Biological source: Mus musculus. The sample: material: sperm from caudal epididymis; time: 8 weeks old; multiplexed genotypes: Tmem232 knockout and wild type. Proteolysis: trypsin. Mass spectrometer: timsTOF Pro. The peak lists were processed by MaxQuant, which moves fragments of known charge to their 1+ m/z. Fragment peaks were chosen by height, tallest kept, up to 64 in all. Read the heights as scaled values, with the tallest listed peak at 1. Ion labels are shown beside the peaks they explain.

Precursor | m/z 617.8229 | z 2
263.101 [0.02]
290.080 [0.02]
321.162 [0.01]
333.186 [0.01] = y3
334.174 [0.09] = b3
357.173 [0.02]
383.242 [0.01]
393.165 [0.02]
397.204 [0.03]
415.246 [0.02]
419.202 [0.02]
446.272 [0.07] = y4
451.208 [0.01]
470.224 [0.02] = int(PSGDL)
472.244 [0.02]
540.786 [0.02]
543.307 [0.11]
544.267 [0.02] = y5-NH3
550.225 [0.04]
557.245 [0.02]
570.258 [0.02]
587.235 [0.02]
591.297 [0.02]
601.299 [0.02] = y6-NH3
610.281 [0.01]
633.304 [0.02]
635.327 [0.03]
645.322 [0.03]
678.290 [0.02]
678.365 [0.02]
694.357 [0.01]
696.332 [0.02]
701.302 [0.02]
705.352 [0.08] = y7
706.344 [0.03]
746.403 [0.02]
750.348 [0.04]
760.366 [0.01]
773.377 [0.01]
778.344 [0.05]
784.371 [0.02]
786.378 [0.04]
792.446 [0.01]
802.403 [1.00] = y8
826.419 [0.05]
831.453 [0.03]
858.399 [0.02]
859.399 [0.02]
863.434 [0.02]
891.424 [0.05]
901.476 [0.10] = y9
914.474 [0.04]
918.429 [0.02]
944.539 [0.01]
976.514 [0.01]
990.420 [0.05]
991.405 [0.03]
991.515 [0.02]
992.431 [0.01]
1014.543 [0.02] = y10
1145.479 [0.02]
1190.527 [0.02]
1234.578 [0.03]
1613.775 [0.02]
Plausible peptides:
- GYLVPSGDLSAR | 99%
Modifications: none | Precursor error: -3.3 ppm | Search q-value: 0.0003 | Protein: Latent-transforming growth factor beta-binding protein 4 (Ltbp4, Q8K4G1) | Protein positions: 1282-1293 | Neutral mass: 1233.631 Da | Stretches of unproven order: G1-Y2, S6-D8, S10-R12